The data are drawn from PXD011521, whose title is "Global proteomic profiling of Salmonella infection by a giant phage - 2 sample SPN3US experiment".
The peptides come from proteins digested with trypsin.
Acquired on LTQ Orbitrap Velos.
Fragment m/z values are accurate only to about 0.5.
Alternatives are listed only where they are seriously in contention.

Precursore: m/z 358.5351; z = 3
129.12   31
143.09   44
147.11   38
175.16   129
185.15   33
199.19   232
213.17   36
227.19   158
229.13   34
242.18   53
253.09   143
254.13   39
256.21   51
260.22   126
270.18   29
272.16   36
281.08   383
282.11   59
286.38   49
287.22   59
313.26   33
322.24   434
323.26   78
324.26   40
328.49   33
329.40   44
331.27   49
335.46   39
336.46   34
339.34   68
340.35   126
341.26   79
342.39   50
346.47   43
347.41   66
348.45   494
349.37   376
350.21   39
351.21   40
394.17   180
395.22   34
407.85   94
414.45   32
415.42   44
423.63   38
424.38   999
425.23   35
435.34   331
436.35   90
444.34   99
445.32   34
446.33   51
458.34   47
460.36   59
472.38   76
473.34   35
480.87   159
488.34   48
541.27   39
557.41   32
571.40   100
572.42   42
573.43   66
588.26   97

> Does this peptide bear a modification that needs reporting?
No, nothing to report.

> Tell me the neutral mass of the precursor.
The calculation (m/z − 1.00728) × 3 returns 1072.583 Da.

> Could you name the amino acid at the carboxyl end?
K = lysine.

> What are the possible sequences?
LIYTAHDLK
Assignment confidence: confident

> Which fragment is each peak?
y1+ = 147.11, y2+ = 260.22, y7++ = 424.38, y8++ = 480.87, b2+ = 227.19, b7++ = 407.85, a2+ = 199.19

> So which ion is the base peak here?
Identity of m/z 424.38: y7++ - the last 7 residues (YTAHDLK), charge 2+.

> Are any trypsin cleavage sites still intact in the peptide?
Zero missed sites.

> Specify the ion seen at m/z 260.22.
m/z 260.22 corresponds to y2+, i.e. the last 2 residues (LK), charge 1+.

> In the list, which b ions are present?
b2 and b7.